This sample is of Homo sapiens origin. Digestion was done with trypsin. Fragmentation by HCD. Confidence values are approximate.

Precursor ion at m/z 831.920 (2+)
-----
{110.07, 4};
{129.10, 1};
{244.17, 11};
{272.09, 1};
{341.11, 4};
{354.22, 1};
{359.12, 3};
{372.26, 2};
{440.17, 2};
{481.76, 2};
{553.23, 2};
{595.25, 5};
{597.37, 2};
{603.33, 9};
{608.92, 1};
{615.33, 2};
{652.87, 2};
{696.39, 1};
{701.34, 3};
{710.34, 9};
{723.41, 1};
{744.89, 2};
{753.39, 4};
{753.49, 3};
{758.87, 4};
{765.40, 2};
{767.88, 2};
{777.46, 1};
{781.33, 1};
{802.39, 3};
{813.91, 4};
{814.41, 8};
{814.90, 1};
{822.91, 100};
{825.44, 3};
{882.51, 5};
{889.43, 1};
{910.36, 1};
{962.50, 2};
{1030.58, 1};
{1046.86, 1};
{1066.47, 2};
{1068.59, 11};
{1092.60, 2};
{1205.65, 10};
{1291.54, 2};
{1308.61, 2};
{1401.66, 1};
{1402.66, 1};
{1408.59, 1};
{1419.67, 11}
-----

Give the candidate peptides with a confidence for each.
- (ac)-DNSVHWERPQKPK [confident]

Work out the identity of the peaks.
imm H (110.07); y1-H2O (129.10); y2 (244.17); b2 (272.09); b3-H2O (341.11); int(PQK) (354.22); b3 (359.12); y3 (372.26); b4-H2O (440.17); b5 (595.25); y5 (597.37); y9(2+) (603.33); y10(2+) (652.87); y11(2+) (696.39); b11-H2O(2+) (701.34); b11(2+) (710.34); y12-NH3(2+) (744.89); y12(2+) (753.39); b12(2+) (758.87); b6 (781.33); prec-H2O(2+) (822.91); y7 (882.51); b7 (910.36); b8 (1066.47); y8 (1068.59); y9 (1205.65); b11-H2O (1401.66); b11-NH3 (1402.66); b11 (1419.67)

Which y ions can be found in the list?
y2, y3, y5, y7, y8, y9, y10, y11 and y12.

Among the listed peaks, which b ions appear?
b2, b3, b5, b6, b7, b8, b11 and b12.

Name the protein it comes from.
Alpha-2-macroglobulin (A2M, P01023), residues 1178 to 1190.